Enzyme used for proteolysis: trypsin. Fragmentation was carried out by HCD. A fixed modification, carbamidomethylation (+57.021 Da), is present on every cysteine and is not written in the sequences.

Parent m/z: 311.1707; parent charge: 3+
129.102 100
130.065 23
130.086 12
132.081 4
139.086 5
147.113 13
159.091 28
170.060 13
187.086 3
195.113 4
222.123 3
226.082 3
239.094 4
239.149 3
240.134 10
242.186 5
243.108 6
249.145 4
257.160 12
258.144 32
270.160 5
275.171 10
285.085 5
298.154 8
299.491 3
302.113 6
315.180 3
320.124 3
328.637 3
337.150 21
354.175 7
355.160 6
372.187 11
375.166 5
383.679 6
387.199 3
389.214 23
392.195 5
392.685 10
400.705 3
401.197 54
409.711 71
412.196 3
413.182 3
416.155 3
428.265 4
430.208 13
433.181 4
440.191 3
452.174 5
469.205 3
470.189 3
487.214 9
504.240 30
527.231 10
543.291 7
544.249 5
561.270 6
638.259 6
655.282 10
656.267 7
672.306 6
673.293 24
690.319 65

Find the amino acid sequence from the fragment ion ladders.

Precursor neutral mass is 930.490 Da (m/z 311.1707, charge state 3+).

y ladder, starting at 19.018 for water plus a proton, read from the C-terminus:
y1 147.113: +128.095 = K
y2 275.171: +128.058 = Q
y3 389.214: +114.043 = N
y4 504.240: +115.026 = D
y5 690.319: +186.079 = W
Beyond the last y ion, up to the whole peptide (MH+): 241.18 = a gap, perhaps K + L/I

b ladder as read from the N-terminus, with a proton (1.007) as the base:
b2 242.186: +241.179 = a gap, perhaps K + L/I
b3 428.265: +186.079 = W
b4 543.291: +115.026 = D
From the last b ion to the whole peptide (MH+, less water): 370.20 = an unresolved gap

That gives <gap 241.179>WDNQK; these steps do not settle the rest.

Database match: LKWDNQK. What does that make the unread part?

241.179: LK, 241.179 by calculation
Calculated mass 930.492 Da; observed 930.490 Da.

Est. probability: 99%
Peak assignments: 129.102 -> y1-H2O | 130.086 -> y1-NH3 | 147.113 -> y1 | 159.091 -> immonium W | 195.113 -> y3^2 | 242.186 -> b2 | 243.108 -> int NQ | 257.160 -> y2-H2O | 258.144 -> y2-NH3 | 275.171 -> y2 | 302.113 -> int WD | 315.180 -> int KW | 337.150 -> y5-NH3^2 | 372.187 -> y3-NH3 | 389.214 -> y3 | 400.705 -> y6-H2O^2 | 401.197 -> y6-NH3^2 | 409.711 -> y6^2 | 416.155 -> int WDN | 428.265 -> b3 | 430.208 -> int KWD | 487.214 -> y4-NH3 | 504.240 -> y4 | 543.291 -> b4 | 544.249 -> int KWDN | 672.306 -> y5-H2O | 673.293 -> y5-NH3 | 690.319 -> y5